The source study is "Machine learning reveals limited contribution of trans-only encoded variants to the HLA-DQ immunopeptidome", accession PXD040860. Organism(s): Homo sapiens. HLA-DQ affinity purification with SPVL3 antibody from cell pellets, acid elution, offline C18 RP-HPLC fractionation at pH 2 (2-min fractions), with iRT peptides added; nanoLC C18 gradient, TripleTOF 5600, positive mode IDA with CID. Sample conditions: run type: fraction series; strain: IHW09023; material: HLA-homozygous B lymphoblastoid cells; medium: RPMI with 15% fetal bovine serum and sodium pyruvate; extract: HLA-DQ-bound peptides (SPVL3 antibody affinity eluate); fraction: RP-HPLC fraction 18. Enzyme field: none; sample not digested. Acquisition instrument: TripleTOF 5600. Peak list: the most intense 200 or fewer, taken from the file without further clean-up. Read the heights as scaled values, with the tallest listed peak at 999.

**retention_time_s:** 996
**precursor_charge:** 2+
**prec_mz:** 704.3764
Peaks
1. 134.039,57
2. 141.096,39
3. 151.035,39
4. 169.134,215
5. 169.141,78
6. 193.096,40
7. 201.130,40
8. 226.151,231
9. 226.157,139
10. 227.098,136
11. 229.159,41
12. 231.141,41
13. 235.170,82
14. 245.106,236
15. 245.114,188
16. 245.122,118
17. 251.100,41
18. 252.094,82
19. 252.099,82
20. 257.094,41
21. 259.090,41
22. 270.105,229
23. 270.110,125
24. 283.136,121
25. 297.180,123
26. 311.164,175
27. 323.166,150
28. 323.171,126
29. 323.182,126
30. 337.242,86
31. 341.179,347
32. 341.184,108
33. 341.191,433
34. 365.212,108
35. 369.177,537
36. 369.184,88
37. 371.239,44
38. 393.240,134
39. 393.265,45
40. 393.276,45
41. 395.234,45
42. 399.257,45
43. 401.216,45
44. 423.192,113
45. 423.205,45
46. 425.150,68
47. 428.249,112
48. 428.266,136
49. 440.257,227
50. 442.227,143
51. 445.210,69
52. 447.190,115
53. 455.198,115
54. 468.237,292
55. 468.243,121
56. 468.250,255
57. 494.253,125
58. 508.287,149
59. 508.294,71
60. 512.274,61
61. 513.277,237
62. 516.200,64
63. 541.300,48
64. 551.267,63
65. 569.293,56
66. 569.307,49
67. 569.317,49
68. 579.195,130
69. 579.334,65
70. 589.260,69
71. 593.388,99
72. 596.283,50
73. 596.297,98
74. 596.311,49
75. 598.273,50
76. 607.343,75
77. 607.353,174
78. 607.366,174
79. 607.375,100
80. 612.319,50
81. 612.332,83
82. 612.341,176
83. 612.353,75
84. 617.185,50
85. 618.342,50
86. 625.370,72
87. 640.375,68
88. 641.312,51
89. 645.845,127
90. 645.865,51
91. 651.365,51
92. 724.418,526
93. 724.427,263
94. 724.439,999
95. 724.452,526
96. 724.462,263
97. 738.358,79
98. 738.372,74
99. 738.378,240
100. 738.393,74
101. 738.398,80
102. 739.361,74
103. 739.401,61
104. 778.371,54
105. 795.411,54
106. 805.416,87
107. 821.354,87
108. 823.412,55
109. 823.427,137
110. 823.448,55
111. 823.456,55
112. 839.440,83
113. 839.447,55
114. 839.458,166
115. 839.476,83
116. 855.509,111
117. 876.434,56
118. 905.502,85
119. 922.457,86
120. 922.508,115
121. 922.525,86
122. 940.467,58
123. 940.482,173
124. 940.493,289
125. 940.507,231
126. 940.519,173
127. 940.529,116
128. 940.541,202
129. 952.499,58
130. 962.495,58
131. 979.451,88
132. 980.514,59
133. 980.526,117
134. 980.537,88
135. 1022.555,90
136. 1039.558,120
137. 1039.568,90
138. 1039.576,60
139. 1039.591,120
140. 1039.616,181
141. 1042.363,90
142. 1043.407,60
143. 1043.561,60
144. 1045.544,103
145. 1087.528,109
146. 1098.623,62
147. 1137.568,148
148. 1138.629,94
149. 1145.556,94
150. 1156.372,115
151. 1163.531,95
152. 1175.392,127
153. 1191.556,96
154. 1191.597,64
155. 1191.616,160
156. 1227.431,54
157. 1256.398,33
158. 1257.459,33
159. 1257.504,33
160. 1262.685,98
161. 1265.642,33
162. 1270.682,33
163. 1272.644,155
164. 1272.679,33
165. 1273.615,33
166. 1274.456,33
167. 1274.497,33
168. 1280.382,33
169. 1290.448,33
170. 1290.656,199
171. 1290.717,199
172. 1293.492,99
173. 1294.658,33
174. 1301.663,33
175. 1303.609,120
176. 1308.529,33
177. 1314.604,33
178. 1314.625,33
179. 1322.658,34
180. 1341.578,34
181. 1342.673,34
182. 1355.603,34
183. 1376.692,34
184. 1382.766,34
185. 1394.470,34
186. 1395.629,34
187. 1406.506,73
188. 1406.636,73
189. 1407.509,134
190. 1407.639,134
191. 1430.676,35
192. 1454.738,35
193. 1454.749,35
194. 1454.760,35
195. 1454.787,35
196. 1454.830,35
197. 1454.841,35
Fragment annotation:
252.099,b3-H2O
270.110,b3
283.136,APN internal
341.179,a4
369.177,b4
428.249,y4
442.227,TDPK internal
468.243,b5
508.287,PKAPN internal
512.274,PVVTD internal
541.300,a6
551.267,b6-H2O
569.293,b6
596.297,b12^2
607.353,PKAPNV internal
618.342,y12^2
645.845,b13^2
724.439,y7
839.458,y8
922.508,y9-H2O
940.507,y9
952.499,a10
962.495,b10-H2O
980.526,b10
1022.555,y10-NH3
1039.568,y10
1138.629,y11
1191.616,b12
1262.685,a13
1272.644,b13-H2O
1273.615,b13-NH3
1290.656,b13
Proposed peptides:
#1 DGPVVTDPKAPNVV (prob. 99%)
Elemental formula: C62H102N16O21 | Theoretical neutral mass: 1406.7405 Da | Explained intensity: 24% | Bonds covered: 9 of 13 | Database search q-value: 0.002 | Observed mass: 1406.738 Da